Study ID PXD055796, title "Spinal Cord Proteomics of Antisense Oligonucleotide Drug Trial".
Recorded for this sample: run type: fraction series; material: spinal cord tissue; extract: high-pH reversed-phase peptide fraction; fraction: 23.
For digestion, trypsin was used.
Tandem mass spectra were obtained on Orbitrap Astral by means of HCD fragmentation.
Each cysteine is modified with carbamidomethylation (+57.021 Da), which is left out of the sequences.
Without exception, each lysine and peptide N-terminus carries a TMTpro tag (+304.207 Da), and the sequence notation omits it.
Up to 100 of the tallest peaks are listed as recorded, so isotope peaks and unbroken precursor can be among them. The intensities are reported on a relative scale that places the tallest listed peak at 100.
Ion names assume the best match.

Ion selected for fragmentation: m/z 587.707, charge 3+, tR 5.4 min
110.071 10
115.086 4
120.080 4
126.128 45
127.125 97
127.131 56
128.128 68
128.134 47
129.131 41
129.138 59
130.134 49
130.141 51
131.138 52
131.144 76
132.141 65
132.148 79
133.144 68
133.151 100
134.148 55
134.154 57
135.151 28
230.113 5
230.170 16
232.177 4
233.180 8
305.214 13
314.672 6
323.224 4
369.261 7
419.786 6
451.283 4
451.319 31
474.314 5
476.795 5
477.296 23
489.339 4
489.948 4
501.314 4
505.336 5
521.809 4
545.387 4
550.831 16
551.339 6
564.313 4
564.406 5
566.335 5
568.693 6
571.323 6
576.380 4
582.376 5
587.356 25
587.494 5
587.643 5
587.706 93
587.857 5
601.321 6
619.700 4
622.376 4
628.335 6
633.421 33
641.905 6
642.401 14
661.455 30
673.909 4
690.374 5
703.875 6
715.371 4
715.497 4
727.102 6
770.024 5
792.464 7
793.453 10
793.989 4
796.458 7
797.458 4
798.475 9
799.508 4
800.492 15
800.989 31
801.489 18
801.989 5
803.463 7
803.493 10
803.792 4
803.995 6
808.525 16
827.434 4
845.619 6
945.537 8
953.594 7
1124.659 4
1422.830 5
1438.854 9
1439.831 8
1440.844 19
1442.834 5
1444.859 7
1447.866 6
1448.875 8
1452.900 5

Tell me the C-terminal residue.
Lysine, symbol K.

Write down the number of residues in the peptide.
The peptide is 7 residues long.

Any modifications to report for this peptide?
No, none to report.

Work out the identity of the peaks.
120.080 imm(F), 126.128 reporter, 127.125 reporter, 127.131 reporter, 128.128 reporter, 128.134 reporter, 129.131 reporter, 129.138 reporter, 130.134 reporter, 130.141 reporter, 131.138 reporter, 131.144 reporter, 132.141 reporter, 132.148 reporter, 133.144 reporter, 133.151 reporter, 134.148 reporter, 134.154 reporter, 135.151 reporter, 305.214 intact tag, 369.261 b1²⁺, 419.786 b2²⁺, 451.319 y1, 477.296 b3²⁺, 550.831 b4²⁺, 564.406 y2, 587.706 precursor³⁺, 661.455 y3, 808.525 y4, 953.594 b3

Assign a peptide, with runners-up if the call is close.
KTDFPIK
Est. probability: 0.99
Alternative assignments: none found

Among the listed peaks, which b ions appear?
b1, b2, b3 and b4.